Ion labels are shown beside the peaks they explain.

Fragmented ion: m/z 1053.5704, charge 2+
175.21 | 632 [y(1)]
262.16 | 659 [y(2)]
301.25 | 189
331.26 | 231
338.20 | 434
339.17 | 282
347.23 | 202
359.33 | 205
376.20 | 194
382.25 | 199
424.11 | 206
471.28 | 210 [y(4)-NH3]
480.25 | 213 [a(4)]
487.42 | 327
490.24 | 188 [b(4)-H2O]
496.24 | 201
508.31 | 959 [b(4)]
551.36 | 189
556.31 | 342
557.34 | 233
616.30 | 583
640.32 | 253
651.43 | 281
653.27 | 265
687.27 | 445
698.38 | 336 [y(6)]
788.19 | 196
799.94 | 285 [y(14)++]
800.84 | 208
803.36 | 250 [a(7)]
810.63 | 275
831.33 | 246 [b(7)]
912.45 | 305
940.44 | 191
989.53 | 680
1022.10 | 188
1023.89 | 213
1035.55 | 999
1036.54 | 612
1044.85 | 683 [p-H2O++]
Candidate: YSTRPPEILLTHPLPESR
Chance of being right: 0.90
Modifications: none
Chemical formula: C95H152N26O28
Calculated mass: 2105.1269 Da
Share of listed intensity explained: 34%
Bonds covered: 5 of 17
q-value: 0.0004

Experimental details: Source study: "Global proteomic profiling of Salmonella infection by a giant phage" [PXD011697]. Biological source: Salmonella phage SPN3US. Conditions of this sample: material: cells; medium: M9CA medium with glucose. The protein sample was treated with trypsin for digestion. Measured on Orbitrap Fusion Lumos. MS2 resolution: low (0.5 m/z tolerance).